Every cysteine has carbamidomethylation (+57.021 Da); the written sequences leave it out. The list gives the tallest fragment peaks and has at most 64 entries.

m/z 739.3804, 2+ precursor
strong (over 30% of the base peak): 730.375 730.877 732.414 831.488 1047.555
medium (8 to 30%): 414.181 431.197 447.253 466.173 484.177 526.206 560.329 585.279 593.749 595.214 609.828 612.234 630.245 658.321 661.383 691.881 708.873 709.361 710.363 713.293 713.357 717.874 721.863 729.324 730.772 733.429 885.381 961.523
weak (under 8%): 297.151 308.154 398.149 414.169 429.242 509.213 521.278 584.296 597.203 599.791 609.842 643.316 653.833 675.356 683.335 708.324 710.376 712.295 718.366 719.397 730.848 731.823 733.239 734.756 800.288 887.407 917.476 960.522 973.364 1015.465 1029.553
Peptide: QMK(+43.01)SEVATLTAAGK [high, 90%]
Elemental formula: C61H108N18O22S; Theoretical neutral mass: 1476.7606 Da; Error: -9.7 ppm; Explained intensity: 49%; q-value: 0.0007; Neutral mass: 1476.746 Da; Order not shown by the fragments: T10-K14
Assignments:
b3-NH3 414.181
y5-H2O 429.242
b3 431.197
y5 447.253
y6 560.329
y12²⁺ 609.842
b5-NH3 630.245
y7 661.383
y13²⁺ 675.356
b6-NH3 729.324
precursor-H2O²⁺ 730.375
precursor-NH3²⁺ 730.877
y8 732.414
y9 831.488
y10 960.522
y11-H2O 1029.553
y11 1047.555

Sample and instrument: The sample: organism: Macaca fascicularis; material: sperm. Peptides were generated by digestion with trypsin. Instrument = timsTOF Pro.